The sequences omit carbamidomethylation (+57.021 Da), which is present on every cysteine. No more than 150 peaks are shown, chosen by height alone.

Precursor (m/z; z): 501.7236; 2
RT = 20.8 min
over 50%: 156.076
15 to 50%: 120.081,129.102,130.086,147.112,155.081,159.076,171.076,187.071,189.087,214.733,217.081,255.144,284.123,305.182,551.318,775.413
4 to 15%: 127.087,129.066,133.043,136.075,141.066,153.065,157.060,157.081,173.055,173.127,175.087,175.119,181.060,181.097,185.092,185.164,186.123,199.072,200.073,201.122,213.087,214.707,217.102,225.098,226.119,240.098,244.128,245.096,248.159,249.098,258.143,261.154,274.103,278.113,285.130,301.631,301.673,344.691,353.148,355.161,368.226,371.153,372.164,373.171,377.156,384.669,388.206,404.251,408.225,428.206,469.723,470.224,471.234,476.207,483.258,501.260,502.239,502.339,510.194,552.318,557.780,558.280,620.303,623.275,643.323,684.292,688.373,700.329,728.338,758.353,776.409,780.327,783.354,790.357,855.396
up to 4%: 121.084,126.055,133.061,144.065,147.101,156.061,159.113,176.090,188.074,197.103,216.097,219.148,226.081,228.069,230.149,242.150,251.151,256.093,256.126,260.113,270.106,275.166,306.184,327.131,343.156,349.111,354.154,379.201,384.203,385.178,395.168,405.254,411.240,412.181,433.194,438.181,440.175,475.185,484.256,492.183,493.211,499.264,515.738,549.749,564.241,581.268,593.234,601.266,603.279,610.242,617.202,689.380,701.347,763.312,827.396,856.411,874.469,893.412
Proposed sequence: M(ox)PDGSMLVH, very strong
Calculated mass: 1001.4310 Da; Precursor error: +1.6 ppm; Explained intensity: 17%; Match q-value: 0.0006; Measured neutral mass: 1001.433 Da
Assigned peaks: y1 (156.08), y1 isotope (157.08), b2-CH4SO (181.10), a2 (217.10), b2 (245.10), y2 (255.14), y3 (368.23), y8++ (428.21), b5-CH4SO (440.18), p-CH4SO++ (469.72), p-CH4SO++ isotope (470.22), p-NH3++ (493.21), y4 (499.26), b6-H2O (617.20), y6 (643.32), y7 (758.35), y8 (855.40)

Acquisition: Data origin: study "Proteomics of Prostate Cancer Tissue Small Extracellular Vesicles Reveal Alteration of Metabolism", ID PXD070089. The biological source of the sample is Mus musculus. The sample: material: prostate tissue small extracellular vesicles; extract: ultracentrifugation with iodixanol density cushion. Peptides were produced with trypsin as the protease. Spectra were acquired by HCD fragmentation; the instrument was Q Exactive HF.